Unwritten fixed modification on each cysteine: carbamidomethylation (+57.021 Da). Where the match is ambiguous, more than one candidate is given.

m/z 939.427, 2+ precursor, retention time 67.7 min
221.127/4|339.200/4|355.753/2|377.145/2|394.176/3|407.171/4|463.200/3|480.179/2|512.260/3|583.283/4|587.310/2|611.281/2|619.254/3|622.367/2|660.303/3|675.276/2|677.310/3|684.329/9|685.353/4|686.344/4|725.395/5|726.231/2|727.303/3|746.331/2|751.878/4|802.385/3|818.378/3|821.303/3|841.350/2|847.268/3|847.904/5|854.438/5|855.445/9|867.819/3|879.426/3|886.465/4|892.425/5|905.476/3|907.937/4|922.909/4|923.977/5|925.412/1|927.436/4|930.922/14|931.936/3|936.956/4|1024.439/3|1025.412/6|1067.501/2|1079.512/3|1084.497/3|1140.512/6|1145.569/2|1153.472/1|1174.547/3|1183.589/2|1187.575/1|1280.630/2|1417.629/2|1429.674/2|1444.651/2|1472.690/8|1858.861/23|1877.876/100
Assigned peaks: {"b5": 463.200, "y5": 583.283, "b7": 675.276, "y6": 684.329, "y14^2+": 818.378, "b8-NH3": 821.303, "y8": 854.438, "precursor-NH3^2+": 930.922, "y13": 1472.690}
Top candidate: NAGYGPDYWGLTASYSR
How sure: 90%
PTMs: none
Formula: C85H116N22O27
Monoisotopic mass: 1876.8380 Da
Matched intensity: 15%
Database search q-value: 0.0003
Organism: Flavobacterium johnsoniae
Stretches of unproven order: N1-G3, P6-D7, Y8-W9, G10-L11, A13-R17

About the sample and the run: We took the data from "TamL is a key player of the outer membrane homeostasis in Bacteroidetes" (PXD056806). organism=Flavobacterium johnsoniae. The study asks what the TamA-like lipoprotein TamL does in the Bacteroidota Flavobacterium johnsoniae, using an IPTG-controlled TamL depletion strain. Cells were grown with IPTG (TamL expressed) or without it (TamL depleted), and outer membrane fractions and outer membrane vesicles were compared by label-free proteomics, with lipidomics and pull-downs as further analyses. The sample: medium: CYE medium. Enzymatic digestion was performed using trypsin. Acquisition instrument: timsTOF Pro.